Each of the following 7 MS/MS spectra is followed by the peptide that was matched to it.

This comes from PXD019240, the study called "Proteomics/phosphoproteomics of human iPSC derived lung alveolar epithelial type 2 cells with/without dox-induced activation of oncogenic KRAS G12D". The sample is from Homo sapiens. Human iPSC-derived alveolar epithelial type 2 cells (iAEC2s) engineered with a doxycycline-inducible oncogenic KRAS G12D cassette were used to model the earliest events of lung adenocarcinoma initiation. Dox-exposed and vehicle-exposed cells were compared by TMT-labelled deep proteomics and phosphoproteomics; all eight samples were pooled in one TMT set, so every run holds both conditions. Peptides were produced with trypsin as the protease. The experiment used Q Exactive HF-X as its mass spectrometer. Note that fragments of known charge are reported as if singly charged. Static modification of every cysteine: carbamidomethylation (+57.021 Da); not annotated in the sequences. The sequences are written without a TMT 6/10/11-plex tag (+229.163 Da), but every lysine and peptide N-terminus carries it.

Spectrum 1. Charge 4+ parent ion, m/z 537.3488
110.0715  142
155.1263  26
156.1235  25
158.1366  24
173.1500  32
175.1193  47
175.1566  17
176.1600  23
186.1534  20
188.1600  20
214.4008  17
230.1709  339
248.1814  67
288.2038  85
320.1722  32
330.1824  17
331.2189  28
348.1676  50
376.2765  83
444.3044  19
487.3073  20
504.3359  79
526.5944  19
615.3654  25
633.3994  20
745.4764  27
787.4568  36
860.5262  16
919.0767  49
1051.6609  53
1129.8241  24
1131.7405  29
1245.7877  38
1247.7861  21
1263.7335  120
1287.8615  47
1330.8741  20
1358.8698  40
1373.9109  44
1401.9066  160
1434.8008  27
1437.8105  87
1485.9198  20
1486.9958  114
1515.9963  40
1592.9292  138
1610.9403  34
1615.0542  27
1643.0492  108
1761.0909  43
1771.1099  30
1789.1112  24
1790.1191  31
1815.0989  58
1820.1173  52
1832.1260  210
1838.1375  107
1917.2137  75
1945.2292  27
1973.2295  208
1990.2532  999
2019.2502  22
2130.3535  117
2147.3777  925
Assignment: TIKKENIQQK, probable
Cleavages seen: 6 of 9
Neutral mass: 2145.366 Da
Fragment ions:
110.0715  142 = n/a
155.1263  26 = n/a
156.1235  25 = n/a
158.1366  24 = n/a
173.1500  32 = n/a
175.1193  47 = n/a
175.1566  17 = n/a
176.1600  23 = n/a
186.1534  20 = n/a
188.1600  20 = n/a
214.4008  17 = n/a
230.1709  339 = tag ion
248.1814  67 = n/a
288.2038  85 = n/a
320.1722  32 = n/a
330.1824  17 = n/a
331.2189  28 = b1
348.1676  50 = n/a
376.2765  83 = y1
444.3044  19 = b2
487.3073  20 = y2-NH3
504.3359  79 = y2
526.5944  19 = n/a
615.3654  25 = y3-NH3
633.3994  20 = n/a
745.4764  27 = y4
787.4568  36 = n/a
860.5262  16 = n/a
919.0767  49 = n/a
1051.6609  53 = n/a
1129.8241  24 = n/a
1131.7405  29 = n/a
1245.7877  38 = n/a
1247.7861  21 = n/a
1263.7335  120 = n/a
1287.8615  47 = b5
1330.8741  20 = n/a
1358.8698  40 = n/a
1373.9109  44 = a6
1401.9066  160 = b6
1434.8008  27 = n/a
1437.8105  87 = n/a
1485.9198  20 = n/a
1486.9958  114 = n/a
1515.9963  40 = n/a
1592.9292  138 = n/a
1610.9403  34 = n/a
1615.0542  27 = a8
1643.0492  108 = b8
1761.0909  43 = n/a
1771.1099  30 = b9
1789.1112  24 = n/a
1790.1191  31 = n/a
1815.0989  58 = n/a
1820.1173  52 = n/a
1832.1260  210 = n/a
1838.1375  107 = n/a
1917.2137  75 = n/a
1945.2292  27 = n/a
1973.2295  208 = n/a
1990.2532  999 = n/a
2019.2502  22 = n/a
2130.3535  117 = n/a
2147.3777  925 = n/a

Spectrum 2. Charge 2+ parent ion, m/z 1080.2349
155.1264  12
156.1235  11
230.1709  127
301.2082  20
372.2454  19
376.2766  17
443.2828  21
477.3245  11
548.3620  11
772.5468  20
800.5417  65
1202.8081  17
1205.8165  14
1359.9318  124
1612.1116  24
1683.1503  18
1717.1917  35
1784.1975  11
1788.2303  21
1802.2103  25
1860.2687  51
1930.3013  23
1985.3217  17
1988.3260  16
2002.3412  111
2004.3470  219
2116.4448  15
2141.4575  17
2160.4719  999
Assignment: AAAKPKKATK, secure
Cleavages seen: 7 of 9
Neutral mass: 2158.455 Da
Fragment ions:
155.1264  12 = n/a
156.1235  11 = n/a
230.1709  127 = tag ion
301.2082  20 = b1
372.2454  19 = b2
376.2766  17 = y1
443.2828  21 = b3
477.3245  11 = y2
548.3620  11 = y3
772.5468  20 = a4
800.5417  65 = b4
1202.8081  17 = n/a
1205.8165  14 = n/a
1359.9318  124 = y6
1612.1116  24 = b7
1683.1503  18 = b8
1717.1917  35 = y7
1784.1975  11 = b9
1788.2303  21 = y8
1802.2103  25 = n/a
1860.2687  51 = n/a
1930.3013  23 = n/a
1985.3217  17 = n/a
1988.3260  16 = n/a
2002.3412  111 = n/a
2004.3470  219 = n/a
2116.4448  15 = n/a
2141.4575  17 = n/a
2160.4719  999 = n/a

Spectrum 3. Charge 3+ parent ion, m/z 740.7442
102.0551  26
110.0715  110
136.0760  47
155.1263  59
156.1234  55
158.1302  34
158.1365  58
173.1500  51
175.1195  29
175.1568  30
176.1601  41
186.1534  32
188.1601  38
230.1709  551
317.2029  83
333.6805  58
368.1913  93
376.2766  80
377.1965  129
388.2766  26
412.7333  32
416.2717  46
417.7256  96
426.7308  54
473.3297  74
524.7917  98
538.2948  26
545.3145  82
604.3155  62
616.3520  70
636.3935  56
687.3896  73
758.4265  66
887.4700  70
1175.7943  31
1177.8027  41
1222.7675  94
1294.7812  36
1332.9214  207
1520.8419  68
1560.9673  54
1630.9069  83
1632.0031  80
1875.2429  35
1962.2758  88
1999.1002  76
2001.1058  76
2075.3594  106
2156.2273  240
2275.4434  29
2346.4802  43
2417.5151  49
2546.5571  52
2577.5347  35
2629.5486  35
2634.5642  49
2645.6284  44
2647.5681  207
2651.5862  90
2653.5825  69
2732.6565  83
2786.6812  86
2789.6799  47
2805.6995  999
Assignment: TASDFITKM[+15.9949]DYPK, probable
Cleavages seen: 4 of 12
Neutral mass: 2219.211 Da
Fragment ions:
102.0551  26 = n/a
110.0715  110 = n/a
136.0760  47 = immonium Y
155.1263  59 = n/a
156.1234  55 = n/a
158.1302  34 = n/a
158.1365  58 = n/a
173.1500  51 = n/a
175.1195  29 = n/a
175.1568  30 = n/a
176.1601  41 = n/a
186.1534  32 = n/a
188.1601  38 = n/a
230.1709  551 = tag ion
317.2029  83 = n/a
333.6805  58 = n/a
368.1913  93 = n/a
376.2766  80 = y1
377.1965  129 = n/a
388.2766  26 = n/a
412.7333  32 = n/a
416.2717  46 = n/a
417.7256  96 = n/a
426.7308  54 = n/a
473.3297  74 = y2
524.7917  98 = n/a
538.2948  26 = n/a
545.3145  82 = n/a
604.3155  62 = b4
616.3520  70 = n/a
636.3935  56 = y3
687.3896  73 = n/a
758.4265  66 = n/a
887.4700  70 = n/a
1175.7943  31 = n/a
1177.8027  41 = n/a
1222.7675  94 = n/a
1294.7812  36 = n/a
1332.9214  207 = n/a
1520.8419  68 = b10-CH4SO
1560.9673  54 = n/a
1630.9069  83 = n/a
1632.0031  80 = n/a
1875.2429  35 = n/a
1962.2758  88 = n/a
1999.1002  76 = n/a
2001.1058  76 = n/a
2075.3594  106 = n/a
2156.2273  240 = n/a
2275.4434  29 = n/a
2346.4802  43 = n/a
2417.5151  49 = n/a
2546.5571  52 = n/a
2577.5347  35 = n/a
2629.5486  35 = n/a
2634.5642  49 = n/a
2645.6284  44 = n/a
2647.5681  207 = n/a
2651.5862  90 = n/a
2653.5825  69 = n/a
2732.6565  83 = n/a
2786.6812  86 = n/a
2789.6799  47 = n/a
2805.6995  999 = n/a

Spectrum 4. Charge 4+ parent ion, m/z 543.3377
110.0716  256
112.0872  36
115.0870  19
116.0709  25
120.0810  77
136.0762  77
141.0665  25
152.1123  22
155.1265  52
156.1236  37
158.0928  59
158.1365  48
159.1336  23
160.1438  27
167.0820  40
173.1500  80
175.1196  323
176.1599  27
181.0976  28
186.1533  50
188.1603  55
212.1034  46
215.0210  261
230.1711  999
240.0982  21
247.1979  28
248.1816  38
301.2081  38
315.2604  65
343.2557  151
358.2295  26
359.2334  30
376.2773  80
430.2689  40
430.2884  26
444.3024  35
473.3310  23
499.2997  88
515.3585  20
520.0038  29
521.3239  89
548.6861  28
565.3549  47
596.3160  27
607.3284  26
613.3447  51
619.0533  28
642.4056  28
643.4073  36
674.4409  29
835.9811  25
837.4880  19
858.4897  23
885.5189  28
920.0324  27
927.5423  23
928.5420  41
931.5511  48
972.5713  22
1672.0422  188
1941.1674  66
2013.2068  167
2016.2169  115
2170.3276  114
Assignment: ISNLKDAKNPNLR, secure
Cleavages seen: 6 of 12
Neutral mass: 2169.322 Da
Fragment ions:
110.0716  256 = n/a
112.0872  36 = immonium R-NH3
115.0870  19 = n/a
116.0709  25 = n/a
120.0810  77 = n/a
136.0762  77 = n/a
141.0665  25 = n/a
152.1123  22 = n/a
155.1265  52 = n/a
156.1236  37 = n/a
158.0928  59 = y1-NH3
158.1365  48 = n/a
159.1336  23 = n/a
160.1438  27 = n/a
167.0820  40 = n/a
173.1500  80 = n/a
175.1196  323 = y1
176.1599  27 = n/a
181.0976  28 = n/a
186.1533  50 = n/a
188.1603  55 = n/a
212.1034  46 = n/a
215.0210  261 = n/a
230.1711  999 = tag ion
240.0982  21 = n/a
247.1979  28 = n/a
248.1816  38 = n/a
301.2081  38 = n/a
315.2604  65 = a1
343.2557  151 = b1
358.2295  26 = n/a
359.2334  30 = n/a
376.2773  80 = n/a
430.2689  40 = n/a
430.2884  26 = b2
444.3024  35 = n/a
473.3310  23 = n/a
499.2997  88 = y4
515.3585  20 = n/a
520.0038  29 = b8^3+
521.3239  89 = y7^2+
548.6861  28 = n/a
565.3549  47 = b6^2+
596.3160  27 = y5-NH3
607.3284  26 = n/a
613.3447  51 = y5
619.0533  28 = n/a
642.4056  28 = n/a
643.4073  36 = n/a
674.4409  29 = n/a
835.9811  25 = n/a
837.4880  19 = n/a
858.4897  23 = n/a
885.5189  28 = n/a
920.0324  27 = n/a
927.5423  23 = n/a
928.5420  41 = n/a
931.5511  48 = n/a
972.5713  22 = n/a
1672.0422  188 = b9
1941.1674  66 = n/a
2013.2068  167 = n/a
2016.2169  115 = n/a
2170.3276  114 = prec

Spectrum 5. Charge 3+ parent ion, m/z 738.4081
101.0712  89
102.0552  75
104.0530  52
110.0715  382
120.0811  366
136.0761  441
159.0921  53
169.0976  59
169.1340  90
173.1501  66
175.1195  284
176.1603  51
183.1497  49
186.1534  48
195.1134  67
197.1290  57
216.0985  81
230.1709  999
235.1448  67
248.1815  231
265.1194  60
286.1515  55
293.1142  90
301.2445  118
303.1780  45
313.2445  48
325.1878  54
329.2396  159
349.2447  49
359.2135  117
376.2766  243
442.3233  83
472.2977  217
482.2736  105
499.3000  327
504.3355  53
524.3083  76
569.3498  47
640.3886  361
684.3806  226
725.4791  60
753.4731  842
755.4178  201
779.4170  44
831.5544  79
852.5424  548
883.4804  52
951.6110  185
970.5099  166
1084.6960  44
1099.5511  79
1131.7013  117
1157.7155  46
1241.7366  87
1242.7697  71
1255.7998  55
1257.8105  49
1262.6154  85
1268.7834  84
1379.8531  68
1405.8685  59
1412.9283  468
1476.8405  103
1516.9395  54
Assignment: ELPALVVYESQAGQPVQR, secure
Cleavages seen: 15 of 17
Neutral mass: 2212.202 Da
Fragment ions:
101.0712  89 = immonium Q
102.0552  75 = immonium E
104.0530  52 = n/a
110.0715  382 = n/a
120.0811  366 = n/a
136.0761  441 = immonium Y
159.0921  53 = n/a
169.0976  59 = internal PA
169.1340  90 = internal PV-CO
173.1501  66 = n/a
175.1195  284 = y1
176.1603  51 = n/a
183.1497  49 = n/a
186.1534  48 = n/a
195.1134  67 = n/a
197.1290  57 = internal PV
216.0985  81 = internal SQ
230.1709  999 = tag ion
235.1448  67 = n/a
248.1815  231 = n/a
265.1194  60 = internal YE-CO
286.1515  55 = y2-NH3
293.1142  90 = internal YE
301.2445  118 = n/a
303.1780  45 = y2
313.2445  48 = n/a
325.1878  54 = internal QPV
329.2396  159 = n/a
349.2447  49 = n/a
359.2135  117 = b1
376.2766  243 = n/a
442.3233  83 = n/a
472.2977  217 = b2
482.2736  105 = y4-NH3
499.3000  327 = y4
504.3355  53 = n/a
524.3083  76 = n/a
569.3498  47 = b3
640.3886  361 = b4
684.3806  226 = y6
725.4791  60 = a5
753.4731  842 = b5
755.4178  201 = y7
779.4170  44 = n/a
831.5544  79 = n/a
852.5424  548 = b6
883.4804  52 = y8
951.6110  185 = b7
970.5099  166 = y9
1084.6960  44 = n/a
1099.5511  79 = y10
1131.7013  117 = n/a
1157.7155  46 = n/a
1241.7366  87 = n/a
1242.7697  71 = n/a
1255.7998  55 = n/a
1257.8105  49 = n/a
1262.6154  85 = y11
1268.7834  84 = n/a
1379.8531  68 = n/a
1405.8685  59 = n/a
1412.9283  468 = n/a
1476.8405  103 = n/a
1516.9395  54 = n/a

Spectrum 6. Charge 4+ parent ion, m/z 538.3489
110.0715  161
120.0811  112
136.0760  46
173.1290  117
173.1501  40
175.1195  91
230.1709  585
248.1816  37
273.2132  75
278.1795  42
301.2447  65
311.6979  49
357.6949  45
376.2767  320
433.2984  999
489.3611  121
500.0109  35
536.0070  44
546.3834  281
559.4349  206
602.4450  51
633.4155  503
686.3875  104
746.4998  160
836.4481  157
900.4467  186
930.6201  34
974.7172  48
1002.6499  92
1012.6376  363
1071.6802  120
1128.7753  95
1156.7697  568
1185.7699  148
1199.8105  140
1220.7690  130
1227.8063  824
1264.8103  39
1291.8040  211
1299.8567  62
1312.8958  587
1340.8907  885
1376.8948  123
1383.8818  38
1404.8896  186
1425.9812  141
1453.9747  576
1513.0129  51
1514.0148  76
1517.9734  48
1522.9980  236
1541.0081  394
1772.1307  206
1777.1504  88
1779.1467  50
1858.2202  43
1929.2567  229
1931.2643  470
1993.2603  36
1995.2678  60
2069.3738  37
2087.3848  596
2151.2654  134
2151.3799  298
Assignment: KM[+15.9949]KEALLSIGK, secure
Cleavages seen: 7 of 10
Neutral mass: 2149.366 Da
Fragment ions:
110.0715  161 = n/a
120.0811  112 = n/a
136.0760  46 = n/a
173.1290  117 = n/a
173.1501  40 = n/a
175.1195  91 = n/a
230.1709  585 = tag ion
248.1816  37 = n/a
273.2132  75 = n/a
278.1795  42 = n/a
301.2447  65 = n/a
311.6979  49 = n/a
357.6949  45 = n/a
376.2767  320 = y1
433.2984  999 = y2
489.3611  121 = n/a
500.0109  35 = n/a
536.0070  44 = n/a
546.3834  281 = y3
559.4349  206 = a1
602.4450  51 = n/a
633.4155  503 = y4
686.3875  104 = n/a
746.4998  160 = y5
836.4481  157 = n/a
900.4467  186 = n/a
930.6201  34 = y7
974.7172  48 = n/a
1002.6499  92 = n/a
1012.6376  363 = n/a
1071.6802  120 = n/a
1128.7753  95 = n/a
1156.7697  568 = b4-CH4SO
1185.7699  148 = n/a
1199.8105  140 = n/a
1220.7690  130 = b4
1227.8063  824 = b5-CH4SO
1264.8103  39 = n/a
1291.8040  211 = b5
1299.8567  62 = n/a
1312.8958  587 = n/a
1340.8907  885 = b6-CH4SO
1376.8948  123 = a6
1383.8818  38 = n/a
1404.8896  186 = b6
1425.9812  141 = n/a
1453.9747  576 = b7-CH4SO
1513.0129  51 = n/a
1514.0148  76 = n/a
1517.9734  48 = b7
1522.9980  236 = n/a
1541.0081  394 = b8-CH4SO
1772.1307  206 = n/a
1777.1504  88 = n/a
1779.1467  50 = n/a
1858.2202  43 = n/a
1929.2567  229 = n/a
1931.2643  470 = n/a
1993.2603  36 = n/a
1995.2678  60 = n/a
2069.3738  37 = n/a
2087.3848  596 = n/a
2151.2654  134 = n/a
2151.3799  298 = n/a

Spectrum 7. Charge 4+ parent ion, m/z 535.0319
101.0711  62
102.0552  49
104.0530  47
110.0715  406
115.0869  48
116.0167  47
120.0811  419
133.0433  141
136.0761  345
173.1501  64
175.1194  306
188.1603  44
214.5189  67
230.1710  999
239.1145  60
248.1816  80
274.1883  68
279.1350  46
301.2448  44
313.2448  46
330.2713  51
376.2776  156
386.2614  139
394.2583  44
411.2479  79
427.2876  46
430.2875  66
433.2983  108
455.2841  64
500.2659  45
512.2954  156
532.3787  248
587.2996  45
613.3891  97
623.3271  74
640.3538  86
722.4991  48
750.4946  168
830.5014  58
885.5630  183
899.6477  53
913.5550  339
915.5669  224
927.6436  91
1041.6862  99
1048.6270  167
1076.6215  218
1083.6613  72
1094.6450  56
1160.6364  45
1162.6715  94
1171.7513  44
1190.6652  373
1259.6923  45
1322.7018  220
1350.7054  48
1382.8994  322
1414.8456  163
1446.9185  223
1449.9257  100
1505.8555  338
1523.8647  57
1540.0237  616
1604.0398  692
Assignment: YKYYNCFQTHVR, secure
Cleavages seen: 10 of 11
Neutral mass: 2136.098 Da
Fragment ions:
101.0711  62 = immonium Q
102.0552  49 = n/a
104.0530  47 = n/a
110.0715  406 = immonium H
115.0869  48 = n/a
116.0167  47 = n/a
120.0811  419 = immonium F
133.0433  141 = immonium C(cam)
136.0761  345 = immonium Y
173.1501  64 = n/a
175.1194  306 = y1
188.1603  44 = n/a
214.5189  67 = n/a
230.1710  999 = tag ion
239.1145  60 = n/a
248.1816  80 = n/a
274.1883  68 = y2
279.1350  46 = n/a
301.2448  44 = n/a
313.2448  46 = n/a
330.2713  51 = n/a
376.2776  156 = n/a
386.2614  139 = n/a
394.2583  44 = n/a
411.2479  79 = y3
427.2876  46 = n/a
430.2875  66 = n/a
433.2983  108 = n/a
455.2841  64 = n/a
500.2659  45 = n/a
512.2954  156 = y4
532.3787  248 = n/a
587.2996  45 = n/a
613.3891  97 = n/a
623.3271  74 = y5-NH3
640.3538  86 = y5
722.4991  48 = a2
750.4946  168 = b2
830.5014  58 = n/a
885.5630  183 = a3
899.6477  53 = n/a
913.5550  339 = b3
915.5669  224 = n/a
927.6436  91 = n/a
1041.6862  99 = n/a
1048.6270  167 = a4
1076.6215  218 = b4
1083.6613  72 = n/a
1094.6450  56 = n/a
1160.6364  45 = n/a
1162.6715  94 = a5
1171.7513  44 = n/a
1190.6652  373 = b5
1259.6923  45 = n/a
1322.7018  220 = a6
1350.7054  48 = b6
1382.8994  322 = n/a
1414.8456  163 = n/a
1446.9185  223 = n/a
1449.9257  100 = n/a
1505.8555  338 = n/a
1523.8647  57 = n/a
1540.0237  616 = n/a
1604.0398  692 = n/a